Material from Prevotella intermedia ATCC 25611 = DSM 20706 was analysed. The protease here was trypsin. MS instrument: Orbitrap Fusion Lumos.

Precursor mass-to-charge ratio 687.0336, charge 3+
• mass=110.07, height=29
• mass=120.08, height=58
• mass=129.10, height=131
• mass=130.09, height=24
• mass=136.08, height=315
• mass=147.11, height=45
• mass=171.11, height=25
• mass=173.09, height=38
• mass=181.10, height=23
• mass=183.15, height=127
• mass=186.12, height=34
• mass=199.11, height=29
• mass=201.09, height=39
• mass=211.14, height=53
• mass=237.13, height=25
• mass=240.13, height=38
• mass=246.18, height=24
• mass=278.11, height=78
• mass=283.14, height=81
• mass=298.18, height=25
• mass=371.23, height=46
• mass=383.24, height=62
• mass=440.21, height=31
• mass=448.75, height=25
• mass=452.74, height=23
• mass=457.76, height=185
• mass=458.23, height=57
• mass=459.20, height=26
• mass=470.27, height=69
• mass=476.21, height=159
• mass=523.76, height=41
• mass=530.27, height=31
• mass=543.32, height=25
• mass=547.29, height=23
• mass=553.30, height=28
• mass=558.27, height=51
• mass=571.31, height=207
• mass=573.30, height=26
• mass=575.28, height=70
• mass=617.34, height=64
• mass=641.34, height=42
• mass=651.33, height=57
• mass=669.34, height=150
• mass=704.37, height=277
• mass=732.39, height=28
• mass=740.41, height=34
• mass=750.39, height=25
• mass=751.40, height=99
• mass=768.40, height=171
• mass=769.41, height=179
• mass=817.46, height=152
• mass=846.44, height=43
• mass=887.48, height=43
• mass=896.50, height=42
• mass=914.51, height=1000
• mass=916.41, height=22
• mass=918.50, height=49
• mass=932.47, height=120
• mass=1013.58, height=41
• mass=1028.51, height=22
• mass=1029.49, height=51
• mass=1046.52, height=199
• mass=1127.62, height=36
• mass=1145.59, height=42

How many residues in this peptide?
Its length is 18 residues.

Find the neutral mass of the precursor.
Multiplying (m/z − 1.00728) by 3 gives a neutral mass of 2058.079 Da.

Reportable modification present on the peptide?
None.

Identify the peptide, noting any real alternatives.
AEKELPTYNVPLSFSHVK (confidence 99%)

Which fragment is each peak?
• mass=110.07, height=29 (imm H)
• mass=120.08, height=58 (imm F)
• mass=129.10, height=131 (y1-H2O)
• mass=130.09, height=24 (y1-NH3)
• mass=136.08, height=315 (imm Y)
• mass=147.11, height=45 (y1)
• mass=171.11, height=25 (int PT-CO)
• mass=173.09, height=38 (a2)
• mass=181.10, height=23 (int PT-H2O)
• mass=183.15, height=127 (int LP-CO)
• mass=186.12, height=34 (?)
• mass=199.11, height=29 (int PT)
• mass=201.09, height=39 (b2)
• mass=211.14, height=53 (int LP)
• mass=237.13, height=25 (int HV)
• mass=240.13, height=38 (?)
• mass=246.18, height=24 (y2)
• mass=278.11, height=78 (int YN)
• mass=283.14, height=81 (?)
• mass=298.18, height=25 (int PLS)
• mass=371.23, height=46 (int KEL)
• mass=383.24, height=62 (y3)
• mass=440.21, height=31 (b4-H2O)
• mass=448.75, height=25 (y8-H2O++)
• mass=452.74, height=23 (?)
• mass=457.76, height=185 (y8++)
• mass=458.23, height=57 (b4)
• mass=459.20, height=26 (int SFSH)
• mass=470.27, height=69 (y4)
• mass=476.21, height=159 (int PTYN)
• mass=523.76, height=41 (b9++)
• mass=530.27, height=31 (?)
• mass=543.32, height=25 (a5)
• mass=547.29, height=23 (?)
• mass=553.30, height=28 (b5-H2O)
• mass=558.27, height=51 (?)
• mass=571.31, height=207 (b5)
• mass=573.30, height=26 (b10++)
• mass=575.28, height=70 (int PTYNV)
• mass=617.34, height=64 (y5)
• mass=641.34, height=42 (?)
• mass=651.33, height=57 (?)
• mass=669.34, height=150 (int PLSFSH)
• mass=704.37, height=277 (y6)
• mass=732.39, height=28 (?)
• mass=740.41, height=34 (?)
• mass=750.39, height=25 (?)
• mass=751.40, height=99 (b7-H2O)
• mass=768.40, height=171 (?)
• mass=769.41, height=179 (b7)
• mass=817.46, height=152 (y7)
• mass=846.44, height=43 (?)
• mass=887.48, height=43 (?)
• mass=896.50, height=42 (y8-H2O)
• mass=914.51, height=1000 (y8)
• mass=916.41, height=22 (?)
• mass=918.50, height=49 (?)
• mass=932.47, height=120 (b8)
• mass=1013.58, height=41 (y9)
• mass=1028.51, height=22 (b9-H2O)
• mass=1029.49, height=51 (b9-NH3)
• mass=1046.52, height=199 (b9)
• mass=1127.62, height=36 (y10)
• mass=1145.59, height=42 (b10)

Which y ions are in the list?
y1, y2, y3, y4, y5, y6, y7, y8, y9 and y10.

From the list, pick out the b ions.
b2, b4, b5, b7, b8, b9 and b10.